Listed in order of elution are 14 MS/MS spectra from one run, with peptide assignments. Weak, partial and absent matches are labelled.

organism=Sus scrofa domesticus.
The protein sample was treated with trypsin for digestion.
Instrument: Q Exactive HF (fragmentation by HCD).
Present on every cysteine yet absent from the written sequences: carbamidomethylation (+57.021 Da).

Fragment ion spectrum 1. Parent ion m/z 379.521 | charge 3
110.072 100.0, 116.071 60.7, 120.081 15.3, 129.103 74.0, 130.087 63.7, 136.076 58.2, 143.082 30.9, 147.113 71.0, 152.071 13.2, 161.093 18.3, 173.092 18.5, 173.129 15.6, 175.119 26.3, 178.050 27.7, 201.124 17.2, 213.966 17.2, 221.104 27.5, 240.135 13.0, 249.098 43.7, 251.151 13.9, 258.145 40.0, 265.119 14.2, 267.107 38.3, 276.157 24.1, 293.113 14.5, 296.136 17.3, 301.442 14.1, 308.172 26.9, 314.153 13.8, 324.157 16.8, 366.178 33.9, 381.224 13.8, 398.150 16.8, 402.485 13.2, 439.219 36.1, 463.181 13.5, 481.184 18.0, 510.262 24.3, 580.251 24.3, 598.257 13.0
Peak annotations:
- y1, 147.113
- y2, 276.157
- y3, 439.219
- b3, 366.178
- y1-H2O, 129.103
- y1-NH3, 130.087
- y2-H2O, 258.145
- b5-H2O, 580.251
- a2, 201.124
- internal-EH-H2O, 249.098
- internal-YE-CO, 265.119
- internal-EH, 267.107
- internal-YE, 293.113
- internal-EHM, 398.150
- immonium H, 110.072
- immonium Y, 136.076
Peptide: VEHMTVYEK as its M+1 isotope
Confidence in the match: very strong, 99%
Could also be: -
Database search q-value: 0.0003 | Neutral mass: 1135.541 Da (M+1 peak) | Order taken from the database: V1-H3, M4-V6

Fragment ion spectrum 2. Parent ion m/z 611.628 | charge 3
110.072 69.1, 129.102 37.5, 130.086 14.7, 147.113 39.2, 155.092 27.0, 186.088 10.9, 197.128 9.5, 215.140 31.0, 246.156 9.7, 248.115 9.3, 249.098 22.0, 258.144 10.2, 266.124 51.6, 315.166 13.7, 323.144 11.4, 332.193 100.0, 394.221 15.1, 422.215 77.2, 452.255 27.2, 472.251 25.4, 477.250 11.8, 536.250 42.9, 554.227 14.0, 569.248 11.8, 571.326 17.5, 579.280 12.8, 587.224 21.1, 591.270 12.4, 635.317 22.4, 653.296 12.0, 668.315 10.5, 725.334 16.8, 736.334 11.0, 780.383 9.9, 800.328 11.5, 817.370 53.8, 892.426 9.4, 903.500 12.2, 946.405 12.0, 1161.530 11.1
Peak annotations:
- y2, 246.156
- y5, 591.270
- y7, 817.370
- y8, 946.405
- y10, 1161.530
- y14-NH3^2+, 736.334
- a2, 215.140
Peptide: ELTGQAASKEPESEEAR as its M+1 isotope
Confidence in the match: strong, 90%
Could also be: -
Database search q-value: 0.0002 | Neutral mass: 1831.862 Da (M+1 peak) | Order taken from the database: E1-A7, S8-K9, P11-E12, S13-E15, A16-R17

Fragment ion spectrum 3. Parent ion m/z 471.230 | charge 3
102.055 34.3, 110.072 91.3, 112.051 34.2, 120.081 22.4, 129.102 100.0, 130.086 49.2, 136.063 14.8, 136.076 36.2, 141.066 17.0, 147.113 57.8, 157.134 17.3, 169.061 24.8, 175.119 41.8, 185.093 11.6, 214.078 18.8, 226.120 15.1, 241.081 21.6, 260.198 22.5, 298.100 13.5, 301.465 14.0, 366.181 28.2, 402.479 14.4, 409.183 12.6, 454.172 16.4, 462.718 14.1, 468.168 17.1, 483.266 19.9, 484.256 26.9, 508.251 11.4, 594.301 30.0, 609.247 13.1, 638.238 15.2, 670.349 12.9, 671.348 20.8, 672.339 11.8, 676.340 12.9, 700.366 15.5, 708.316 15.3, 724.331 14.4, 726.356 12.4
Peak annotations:
- y1, 147.113
- y2, 260.198
- y8^2+, 484.256
- y1-H2O, 129.102
- y1-NH3, 130.086
- b2-NH3, 169.061
- b3-NH3, 298.100
- b6-H2O, 638.238
- b8-H2O^2+, 468.168
- internal-PDHCV, 609.247
- internal-PDHCVV, 708.316
- immonium E, 102.055
- immonium H, 110.072
Peptide: QGEEPDHCVVIK as its M+1 isotope
Confidence in the match: moderate, 70%
Could also be: none of these (very weak, 30%)
Neutral mass: 1410.668 Da (M+1 peak)

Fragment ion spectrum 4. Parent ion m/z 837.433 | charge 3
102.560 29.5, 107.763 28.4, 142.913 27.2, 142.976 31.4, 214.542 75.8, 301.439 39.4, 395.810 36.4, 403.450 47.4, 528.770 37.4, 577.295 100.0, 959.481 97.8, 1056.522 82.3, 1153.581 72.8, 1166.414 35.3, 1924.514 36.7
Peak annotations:
- y9, 959.481
- y10, 1056.522
- y10^2+, 528.770
- y11, 1153.581
- y11^2+, 577.295
Peptide: VLGQSSSKPTAAATGPPPPNTSSTQK as its M+1 isotope
Confidence in the match: weak, 60%
Could also be: none of these (weak, 40%)
Neutral mass: 2509.277 Da (M+1 peak)

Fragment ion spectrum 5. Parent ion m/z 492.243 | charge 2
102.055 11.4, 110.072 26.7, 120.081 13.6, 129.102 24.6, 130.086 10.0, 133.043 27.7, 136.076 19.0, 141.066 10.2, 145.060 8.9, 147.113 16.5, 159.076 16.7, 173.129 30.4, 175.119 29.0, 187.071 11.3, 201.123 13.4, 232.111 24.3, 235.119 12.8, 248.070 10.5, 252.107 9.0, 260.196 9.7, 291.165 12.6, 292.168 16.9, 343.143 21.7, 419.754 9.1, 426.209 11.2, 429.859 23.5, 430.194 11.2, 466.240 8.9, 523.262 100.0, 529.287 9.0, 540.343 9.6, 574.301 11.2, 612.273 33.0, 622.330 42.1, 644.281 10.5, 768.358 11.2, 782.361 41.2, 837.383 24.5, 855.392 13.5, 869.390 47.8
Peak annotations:
- y1, 175.119
- y4, 466.240
- y5, 523.262
- y6, 622.330
- y7, 782.361
- y8, 869.390
- b2, 201.123
- b3-H2O, 343.143
- a2, 173.129
- internal-GS, 145.060
- internal-SC, 248.070
- immonium F, 120.081
- immonium C(cam), 133.043
Peptide: LSCVGSGFR as its M+1 isotope
Confidence in the match: very strong, 99%
Could also be: -
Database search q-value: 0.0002 | Source protein: IgG heavy chain (IGHG, L8B0W4) | Neutral mass: 982.471 Da (M+1 peak) | Order taken from the database: S6-F8

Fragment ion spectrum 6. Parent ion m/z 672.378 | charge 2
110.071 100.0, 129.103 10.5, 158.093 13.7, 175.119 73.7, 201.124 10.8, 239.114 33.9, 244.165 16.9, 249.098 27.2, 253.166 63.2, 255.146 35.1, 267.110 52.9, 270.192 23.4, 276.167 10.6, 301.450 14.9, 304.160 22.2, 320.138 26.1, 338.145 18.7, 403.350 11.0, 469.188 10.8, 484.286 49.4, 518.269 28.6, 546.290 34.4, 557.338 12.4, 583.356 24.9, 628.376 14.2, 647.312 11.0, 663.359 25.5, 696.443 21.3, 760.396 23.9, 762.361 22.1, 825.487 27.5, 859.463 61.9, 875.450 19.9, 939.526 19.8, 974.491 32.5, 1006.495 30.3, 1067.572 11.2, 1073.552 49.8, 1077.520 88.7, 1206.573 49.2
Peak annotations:
- y1, 175.119
- y2, 276.167
- y4, 518.269
- y5, 647.312
- y6, 760.396
- y7, 859.463
- y8, 974.491
- y9, 1073.552
- b2, 270.192
- b4, 484.286
- b5, 583.356
- b6, 696.443
- b7, 825.487
- b8, 939.526
- y1-NH3, 158.093
- b2-NH3, 253.166
- precursor-NH3^2+, 663.359
Peptide: IRVDVLENQTR as its M+1 isotope
Confidence in the match: very strong, 99%
Could also be: -
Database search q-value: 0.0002 | Neutral mass: 1342.741 Da (M+1 peak) | Order taken from the database: I1-R2

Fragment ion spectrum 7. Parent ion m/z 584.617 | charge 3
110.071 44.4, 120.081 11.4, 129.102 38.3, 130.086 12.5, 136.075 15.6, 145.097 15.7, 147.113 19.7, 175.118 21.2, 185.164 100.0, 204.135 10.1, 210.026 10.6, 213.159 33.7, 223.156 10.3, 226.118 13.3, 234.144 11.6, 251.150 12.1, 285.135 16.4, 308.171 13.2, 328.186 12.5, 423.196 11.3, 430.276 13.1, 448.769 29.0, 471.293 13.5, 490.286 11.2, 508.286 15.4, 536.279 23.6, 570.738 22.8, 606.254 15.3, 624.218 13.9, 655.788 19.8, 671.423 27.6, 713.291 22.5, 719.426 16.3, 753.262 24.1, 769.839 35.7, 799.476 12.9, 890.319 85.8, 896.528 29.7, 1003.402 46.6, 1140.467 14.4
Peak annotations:
- y1, 175.118
- y4, 624.218
- y5, 753.262
- y6, 890.319
- y7, 1003.402
- y8, 1140.467
- y8^2+, 570.738
- y9^2+, 606.254
- y10^2+, 655.788
- y11^2+, 713.291
- y12^2+, 769.839
- b2, 213.159
- a2, 185.164
- internal-HI-CO, 223.156
- internal-HI, 251.150
- internal-VAH, 308.171
- internal-VLD, 328.186
- internal-DVAH, 423.196
- immonium H, 110.071
Peptide: LVLDVAHIHEECCR as its M+1 isotope
Confidence in the match: very strong, 99%
Could also be: -
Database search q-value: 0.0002 | Source protein: Alpha-fetoprotein (AFP, Q8MJ76) | Neutral mass: 1750.829 Da (M+1 peak) | Order taken from the database: L1-V2, E11-C13

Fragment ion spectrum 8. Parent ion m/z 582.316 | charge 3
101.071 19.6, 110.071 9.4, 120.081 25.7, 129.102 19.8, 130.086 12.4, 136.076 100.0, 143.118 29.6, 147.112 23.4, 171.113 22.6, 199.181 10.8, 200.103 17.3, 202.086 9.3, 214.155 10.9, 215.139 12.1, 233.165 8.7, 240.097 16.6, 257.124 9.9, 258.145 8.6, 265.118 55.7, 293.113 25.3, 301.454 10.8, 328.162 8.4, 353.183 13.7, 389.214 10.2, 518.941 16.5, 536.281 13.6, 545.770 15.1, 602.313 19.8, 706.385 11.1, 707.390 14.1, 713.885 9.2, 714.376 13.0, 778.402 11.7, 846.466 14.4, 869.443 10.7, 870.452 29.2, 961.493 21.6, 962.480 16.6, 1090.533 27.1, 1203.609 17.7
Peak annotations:
- y1, 147.112
- y7, 846.466
- y8, 961.493
- y9, 1090.533
- y9^2+, 545.770
- y10, 1203.609
- y10^2+, 602.313
- b2, 171.113
- y1-H2O, 129.102
- y1-NH3, 130.086
- y12-H2O^2+, 713.885
- y12-NH3^2+, 714.376
- y13-NH3^2+, 778.402
- a2, 143.118
- internal-AQQ, 328.162
- immonium Q, 101.071
Peptide: VAQQLLEDEERLTAK as its M+2 isotope
Confidence in the match: strong, 90%
Could also be: -
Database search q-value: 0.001 | Neutral mass: 1743.926 Da (M+2 peak) | Order taken from the database: V1-A2, Q3-L5, E9-A14

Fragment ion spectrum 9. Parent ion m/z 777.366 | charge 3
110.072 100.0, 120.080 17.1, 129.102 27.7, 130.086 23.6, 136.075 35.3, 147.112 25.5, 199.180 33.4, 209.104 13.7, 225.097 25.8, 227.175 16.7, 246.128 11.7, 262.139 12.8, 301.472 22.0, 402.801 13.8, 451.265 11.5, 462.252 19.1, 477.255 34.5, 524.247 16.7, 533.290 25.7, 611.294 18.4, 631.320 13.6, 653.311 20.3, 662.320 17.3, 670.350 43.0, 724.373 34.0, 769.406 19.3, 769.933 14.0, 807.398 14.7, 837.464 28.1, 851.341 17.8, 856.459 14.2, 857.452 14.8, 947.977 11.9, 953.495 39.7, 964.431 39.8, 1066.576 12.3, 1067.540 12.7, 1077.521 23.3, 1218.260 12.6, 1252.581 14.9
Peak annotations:
- y1, 147.112
- y5, 653.311
- y11, 1252.581
- b7, 851.341
- b8, 964.431
- b9, 1077.521
- y1-H2O, 129.102
- y1-NH3, 130.086
- immonium Y, 136.075
Peptide: TDYDREALLGGQEEVDEYVK as its M+1 isotope
Confidence in the match: strong, 90%
Could also be: -
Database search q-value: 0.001 | Source protein: Reticulocalbin-2 (RCN2, A0A4X1TWE4) | Neutral mass: 2329.076 Da (M+1 peak) | Order taken from the database: T1-A7, G10-V15, D16-V19

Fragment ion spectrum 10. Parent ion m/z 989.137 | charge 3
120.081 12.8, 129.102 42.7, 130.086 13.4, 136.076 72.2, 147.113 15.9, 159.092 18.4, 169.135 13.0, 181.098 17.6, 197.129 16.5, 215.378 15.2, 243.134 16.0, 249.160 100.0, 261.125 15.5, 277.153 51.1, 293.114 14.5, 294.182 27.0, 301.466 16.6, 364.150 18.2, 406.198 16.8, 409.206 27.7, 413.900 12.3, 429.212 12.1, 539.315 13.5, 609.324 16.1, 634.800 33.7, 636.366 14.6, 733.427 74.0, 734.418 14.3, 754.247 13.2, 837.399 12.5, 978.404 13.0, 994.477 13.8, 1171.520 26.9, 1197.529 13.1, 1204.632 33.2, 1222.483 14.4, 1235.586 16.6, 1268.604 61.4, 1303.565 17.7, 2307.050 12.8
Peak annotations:
- y1, 147.113
- y5, 539.315
- y6, 636.366
- y7, 733.427
- y11, 1204.632
- b8, 978.404
- b11, 1303.565
- y1-H2O, 129.102
- y1-NH3, 130.086
- immonium W, 159.092
Peptide: CTEEGKWSPDLPVCTPITCPPPPTPK as its M+1 isotope
Confidence in the match: strong, 90%
Could also be: -
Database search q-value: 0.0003 | Source protein: Beta-2-glycoprotein 1 (APOH, A0A8D1VIU0) | Neutral mass: 2964.389 Da (M+1 peak) | Order taken from the database: C1-S8, P9-L11, P12-T15, P16-C19, P22-P25

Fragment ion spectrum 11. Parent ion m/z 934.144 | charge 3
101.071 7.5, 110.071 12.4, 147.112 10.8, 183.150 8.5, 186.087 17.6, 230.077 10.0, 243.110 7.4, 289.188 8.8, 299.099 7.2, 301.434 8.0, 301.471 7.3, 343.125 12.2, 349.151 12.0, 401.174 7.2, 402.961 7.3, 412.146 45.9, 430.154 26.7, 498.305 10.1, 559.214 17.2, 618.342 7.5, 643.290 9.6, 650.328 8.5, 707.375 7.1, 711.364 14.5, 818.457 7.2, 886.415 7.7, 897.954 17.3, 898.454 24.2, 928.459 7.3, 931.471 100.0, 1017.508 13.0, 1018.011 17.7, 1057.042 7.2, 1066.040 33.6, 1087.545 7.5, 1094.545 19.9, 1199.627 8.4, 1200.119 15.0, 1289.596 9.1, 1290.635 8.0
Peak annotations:
- y1, 147.112
- y4, 498.305
- y15^2+, 897.954
- y18^2+, 1017.508
- y19^2+, 1066.040
- y20^2+, 1094.545
- y22^2+, 1199.627
- b3, 243.110
- b5, 401.174
- y19-H2O^2+, 1057.042
- b8-H2O, 650.328
- immonium Q, 101.071
- immonium H, 110.071
- y15^2+ iso1, 898.454
- y18^2+ iso1, 1018.011
- y22^2+ iso1, 1200.119
Peptide: GGQTGPLGPPAAPPSFRPEDELEHLTK as its M+2 isotope
Confidence in the match: strong, 90%
Could also be: -
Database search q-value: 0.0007 | Neutral mass: 2799.410 Da (M+2 peak) | Order taken from the database: G1-Q3, T4-G5, P6-L7, P10-A12, P13-E23, H24-T26

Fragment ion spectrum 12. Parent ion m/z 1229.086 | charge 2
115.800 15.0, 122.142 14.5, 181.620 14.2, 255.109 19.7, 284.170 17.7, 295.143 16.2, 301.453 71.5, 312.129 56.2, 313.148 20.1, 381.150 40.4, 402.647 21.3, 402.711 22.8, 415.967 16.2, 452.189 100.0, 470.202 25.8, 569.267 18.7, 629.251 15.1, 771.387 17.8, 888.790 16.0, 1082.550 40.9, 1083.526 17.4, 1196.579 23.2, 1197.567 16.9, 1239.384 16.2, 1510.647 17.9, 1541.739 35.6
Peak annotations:
- y2, 284.170
- y10, 1082.550
- y11, 1196.579
- y14, 1541.739
- y14^2+, 771.387
- b3, 255.109
- b4, 312.129
- b6, 470.202
- b7, 569.267
- b5-H2O, 381.150
- b6-H2O, 452.189
- internal-PGSA, 313.148
Peptide: [Carbamyl]-GGPGSAVSPYPTFNPSSDVEALHK
Confidence in the match: weak, 40%
Could also be: none of these (weak, 60%)
Neutral mass: 2456.157 Da

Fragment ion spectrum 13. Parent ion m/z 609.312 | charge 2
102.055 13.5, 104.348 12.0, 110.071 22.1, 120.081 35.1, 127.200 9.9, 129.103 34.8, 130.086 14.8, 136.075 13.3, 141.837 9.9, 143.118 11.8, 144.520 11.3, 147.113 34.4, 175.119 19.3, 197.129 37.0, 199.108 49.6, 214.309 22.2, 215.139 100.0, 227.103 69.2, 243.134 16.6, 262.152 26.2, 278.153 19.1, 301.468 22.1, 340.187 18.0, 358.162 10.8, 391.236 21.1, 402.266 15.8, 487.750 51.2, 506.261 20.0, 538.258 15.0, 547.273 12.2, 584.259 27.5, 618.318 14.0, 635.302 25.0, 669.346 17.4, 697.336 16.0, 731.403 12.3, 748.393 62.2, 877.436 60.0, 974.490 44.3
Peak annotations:
- y1, 147.113
- y2, 278.153
- y3, 391.236
- y4, 506.261
- y5, 635.302
- y6, 748.393
- y7, 877.436
- y8, 974.490
- y8^2+, 487.750
- b2, 243.134
- b3, 340.187
- y1-H2O, 129.103
- y1-NH3, 130.086
- a1, 102.055
- a2, 215.139
- internal-PE-CO, 199.108
- internal-PE, 227.103
- internal-LED, 358.162
- internal-PELED, 584.259
- internal-PELEDL, 697.336
Peptide: ELPELEDLMK as its M+1 isotope
Confidence in the match: very strong, 99%
Could also be: -
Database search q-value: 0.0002 | Neutral mass: 1216.609 Da (M+1 peak) | Order taken from the database: E1-L2

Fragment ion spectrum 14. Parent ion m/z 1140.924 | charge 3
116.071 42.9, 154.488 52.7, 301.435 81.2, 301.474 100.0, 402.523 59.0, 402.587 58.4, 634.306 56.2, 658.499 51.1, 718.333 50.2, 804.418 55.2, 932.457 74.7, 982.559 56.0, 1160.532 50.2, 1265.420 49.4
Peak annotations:
- y5, 634.306
- y7, 804.418
- y9, 932.457
- b9, 982.559
Peptide: LVAEVSLRNPLTTPLSGCTFTVEGAGLTEEQK as its M+3 isotope
Confidence in the match: weak, 60%
Could also be: none of these (weak, 40%)
Neutral mass: 3419.750 Da (M+3 peak)